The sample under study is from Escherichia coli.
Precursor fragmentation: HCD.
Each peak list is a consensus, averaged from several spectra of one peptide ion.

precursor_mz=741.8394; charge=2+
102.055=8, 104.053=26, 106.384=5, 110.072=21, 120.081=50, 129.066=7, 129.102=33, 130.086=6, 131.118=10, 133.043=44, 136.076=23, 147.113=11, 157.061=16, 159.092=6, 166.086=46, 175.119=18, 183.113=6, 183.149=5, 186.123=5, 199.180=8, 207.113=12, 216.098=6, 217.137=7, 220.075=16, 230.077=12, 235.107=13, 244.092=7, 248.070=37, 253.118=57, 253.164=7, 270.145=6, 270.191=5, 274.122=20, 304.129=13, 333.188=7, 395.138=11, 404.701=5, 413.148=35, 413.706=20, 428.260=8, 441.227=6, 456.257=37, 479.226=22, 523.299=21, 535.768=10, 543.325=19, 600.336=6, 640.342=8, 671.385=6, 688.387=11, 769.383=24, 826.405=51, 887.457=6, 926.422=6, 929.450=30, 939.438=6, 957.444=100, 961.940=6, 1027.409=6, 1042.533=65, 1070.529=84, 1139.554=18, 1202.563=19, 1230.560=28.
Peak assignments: 166.086 is y1; 253.118 is y2; 413.148 is y3; 270.191 is b2; 456.257 is b4; 640.342 is b6; 769.383 is b7; 826.405 is b8; 413.706 is b8^2; 957.444 is b9; 479.226 is b9^2; 1070.529 is b10; 535.768 is b10^2; 1230.560 is b11; 235.107 is y2-18; 395.138 is y3-18; 253.164 is b2-17; 404.701 is b8-18^2; 939.438 is b9-18; 428.260 is a4; 929.450 is a9; 1042.533 is a10; 1202.563 is a11; 220.075 is int C[+57.0215]S-28; 248.070 is int C[+57.0215]S; 274.122 is int LC[+57.0215]; 102.055 is Imm-E; 104.053 is Imm-M; 120.081 is Imm-F; 133.043 is Imm-C(cam)
Putative peptide: LRGEPSEGMLC[+57.0215]SF (confidence 99%)
Mods: carbamidomethylation on C11
Elemental formula: C62H99N17O21S2
Theoretical neutral mass: 1481.6643 Da
Explained intensity: 71%
Bonds covered: 9 of 12
Protein match: Phenylalanine--tRNA ligase beta subunit (pheT, P07395)
Location: 110-122